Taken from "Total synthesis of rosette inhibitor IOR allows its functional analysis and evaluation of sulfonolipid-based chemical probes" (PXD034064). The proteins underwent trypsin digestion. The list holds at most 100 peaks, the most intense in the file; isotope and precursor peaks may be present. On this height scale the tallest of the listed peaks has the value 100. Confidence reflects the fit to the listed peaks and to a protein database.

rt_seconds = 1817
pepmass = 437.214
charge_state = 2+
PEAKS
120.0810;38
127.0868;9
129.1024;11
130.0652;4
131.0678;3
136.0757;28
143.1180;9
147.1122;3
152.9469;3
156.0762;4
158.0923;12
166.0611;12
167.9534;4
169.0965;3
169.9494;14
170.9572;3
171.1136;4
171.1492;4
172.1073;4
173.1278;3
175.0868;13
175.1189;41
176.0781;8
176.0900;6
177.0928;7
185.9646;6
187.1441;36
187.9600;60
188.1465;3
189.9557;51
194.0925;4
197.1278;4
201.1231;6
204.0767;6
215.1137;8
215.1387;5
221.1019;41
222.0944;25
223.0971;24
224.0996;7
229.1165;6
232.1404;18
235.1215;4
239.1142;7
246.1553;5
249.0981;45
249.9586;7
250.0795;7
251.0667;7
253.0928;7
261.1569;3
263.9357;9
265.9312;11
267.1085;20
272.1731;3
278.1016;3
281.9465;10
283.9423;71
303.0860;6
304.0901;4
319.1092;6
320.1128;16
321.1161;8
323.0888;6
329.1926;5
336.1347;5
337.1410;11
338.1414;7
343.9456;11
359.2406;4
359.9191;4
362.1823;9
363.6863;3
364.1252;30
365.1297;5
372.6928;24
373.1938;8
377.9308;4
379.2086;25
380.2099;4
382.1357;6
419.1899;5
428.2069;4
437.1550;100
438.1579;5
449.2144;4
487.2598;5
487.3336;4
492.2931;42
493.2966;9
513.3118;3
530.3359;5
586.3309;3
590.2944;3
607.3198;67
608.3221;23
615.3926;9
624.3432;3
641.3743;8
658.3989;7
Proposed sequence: EHDLFGR
Assignment confidence: 99%
Calculated monoisotopic mass: 872.4141 Da
Explained intensity: 35%
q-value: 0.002
Taxon: Salpingoeca rosetta
Matched peaks: {"607.3198": "y5", "249.0981": "b2-H2O", "492.2931": "y4", "175.1189": "y1", "120.0810": "F immonium", "364.1252": "b3-H2O", "379.2086": "y3", "372.6928": "y6^2", "608.3221": "y5+i", "267.1085": "b2", "232.1404": "y2", "158.0923": "y1-NH3", "362.1823": "y3-NH3", "493.2966": "y4+i", "215.1137": "y2-NH3", "373.1938": "y6^2+i", "239.1142": "a2", "382.1357": "b3", "365.1297": "b3-H2O+i", "380.2099": "y3+i", "428.2069": "p-H2O^2", "590.2944": "y5-NH3", "363.6863": "y6-H2O^2"}